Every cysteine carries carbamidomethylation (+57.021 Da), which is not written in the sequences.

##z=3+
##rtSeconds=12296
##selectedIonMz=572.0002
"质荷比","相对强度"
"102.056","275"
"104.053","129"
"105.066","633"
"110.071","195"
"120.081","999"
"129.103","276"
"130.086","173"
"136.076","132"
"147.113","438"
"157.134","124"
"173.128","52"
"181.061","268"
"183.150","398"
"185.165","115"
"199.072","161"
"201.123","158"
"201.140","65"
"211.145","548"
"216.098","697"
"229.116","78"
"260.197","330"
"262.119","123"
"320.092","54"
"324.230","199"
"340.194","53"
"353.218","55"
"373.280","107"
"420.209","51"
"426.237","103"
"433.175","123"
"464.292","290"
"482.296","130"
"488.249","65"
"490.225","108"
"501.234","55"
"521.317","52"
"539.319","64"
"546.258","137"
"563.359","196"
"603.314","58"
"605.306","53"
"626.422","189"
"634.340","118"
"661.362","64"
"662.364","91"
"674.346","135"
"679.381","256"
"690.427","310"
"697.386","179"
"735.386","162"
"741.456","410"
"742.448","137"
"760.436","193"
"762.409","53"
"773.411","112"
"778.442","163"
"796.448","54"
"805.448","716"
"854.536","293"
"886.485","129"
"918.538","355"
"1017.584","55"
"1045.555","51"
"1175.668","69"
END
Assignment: SQPLLGTVIDGM(+15.99)LLLK [confident, 99%]
Modified residues: oxidation on M12 | Monoisotopic mass: 1712.9746 Da | Backbone bonds with an ion: 10 of 15
Interpreted peaks:
147.113,y1 +K
260.197,y2 +L
373.280,y3 +L
690.427,y6 +GM(+15.99)L
805.448,y7 +D
918.538,y8 +I
1175.668,y11 +GTV
216.098,b2 +SQ
426.237,b4 +PL
539.319,b5 +L
697.386,b7 +GT
796.448,b8 +V
129.103,y1-H2O
130.086,y1-NH3
626.422,y6-CH4SO
854.536,y8-CH4SO
199.072,b2-NH3
679.381,b7-H2O
778.442,b8-H2O
320.092,DGM(+15.99) internal
324.230,PLL internal
433.175,IDGM(+15.99) internal
482.296,PLLGT internal
104.053,imm(M)

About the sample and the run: Sample: Homo sapiens. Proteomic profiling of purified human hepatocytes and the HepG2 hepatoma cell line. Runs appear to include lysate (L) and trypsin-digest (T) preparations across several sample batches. Recorded for this sample: method: Q Exactive, LC-MS/MS. Fragmentation by HCD.